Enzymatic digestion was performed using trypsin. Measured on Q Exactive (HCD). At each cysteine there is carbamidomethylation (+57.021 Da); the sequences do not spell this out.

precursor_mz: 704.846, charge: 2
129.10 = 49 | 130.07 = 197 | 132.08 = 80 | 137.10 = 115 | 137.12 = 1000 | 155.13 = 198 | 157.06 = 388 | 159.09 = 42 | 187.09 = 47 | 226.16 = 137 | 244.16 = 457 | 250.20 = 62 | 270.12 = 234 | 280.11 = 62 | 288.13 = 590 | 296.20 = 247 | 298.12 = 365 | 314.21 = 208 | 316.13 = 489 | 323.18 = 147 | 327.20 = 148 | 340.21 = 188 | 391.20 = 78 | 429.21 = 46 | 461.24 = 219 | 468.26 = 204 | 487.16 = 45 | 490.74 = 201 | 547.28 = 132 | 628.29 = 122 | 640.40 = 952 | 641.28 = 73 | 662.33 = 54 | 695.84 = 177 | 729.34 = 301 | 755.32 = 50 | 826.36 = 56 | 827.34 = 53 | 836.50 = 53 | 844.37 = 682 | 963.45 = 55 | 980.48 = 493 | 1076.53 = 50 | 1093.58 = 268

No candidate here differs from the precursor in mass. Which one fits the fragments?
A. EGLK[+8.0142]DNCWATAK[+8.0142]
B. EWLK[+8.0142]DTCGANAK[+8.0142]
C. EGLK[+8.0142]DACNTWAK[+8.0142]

B: EWLK[+8.0142]DTCGANAK[+8.0142].

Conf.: 99%
Fragment assignments:
* 155.13 = y1
* 226.16 = y2
* 340.21 = y3
* 468.26 = y5
* 628.29 = y6
* 729.34 = y7
* 844.37 = y8
* 980.48 = y9
* 490.74 = y9++
* 547.28 = y10++
* 316.13 = b2
* 429.21 = b3
* 391.20 = b6++
* 137.12 = y1-H2O
* 323.18 = y3-NH3
* 826.36 = y8-H2O
* 827.34 = y8-NH3
* 963.45 = y9-NH3
* 1076.53 = y10-NH3
* 298.12 = b2-H2O
* 662.33 = b5-H2O
* 288.13 = a2
* 695.84 = precursor-H2O++
* 250.20 = internal LK[+8.0142]
* 159.09 = immonium W